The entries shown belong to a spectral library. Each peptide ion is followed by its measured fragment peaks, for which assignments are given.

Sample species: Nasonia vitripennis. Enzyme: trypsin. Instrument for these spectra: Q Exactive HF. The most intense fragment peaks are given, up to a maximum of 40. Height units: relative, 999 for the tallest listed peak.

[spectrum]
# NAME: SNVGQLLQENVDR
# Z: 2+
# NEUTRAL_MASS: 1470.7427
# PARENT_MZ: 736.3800
120.0807/113
129.1021/103
136.0758/79
143.1178/43
157.0609/57
174.0872/40 [a2]
175.1188/215 [y1]
185.0560/72 [b2-NH3]
186.0873/68 [internal-GQ]
186.1244/44
202.0820/999 [b2]
273.1543/52 [a3]
276.1345/43
284.1240/49 [b3-NH3]
285.1552/109 [internal-VGQ]
290.1451/72 [y2]
299.1713/46 [internal-GQL]
301.1503/168 [b3]
341.1445/78 [b4-NH3]
358.1703/60 [b4]
389.2139/48 [y3]
469.2001/74 [b5-NH3]
486.2282/86 [b5]
502.2632/40
503.2556/148 [y4]
564.2792/42
582.2875/85 [b6-NH3]
599.3145/68 [b6]
632.2996/213 [y5]
743.3309/81 [y6-NH3]
760.3569/502 [y6]
873.4417/659 [y7]
891.9137/53
919.4568/67
986.5259/532 [y8]
1097.5647/41 [y9-NH3]
1114.5867/166 [y9]
1154.5797/60 [y10-NH3]
1171.6041/664 [y10]
1270.6702/62 [y11]
Estimated confidence: 99%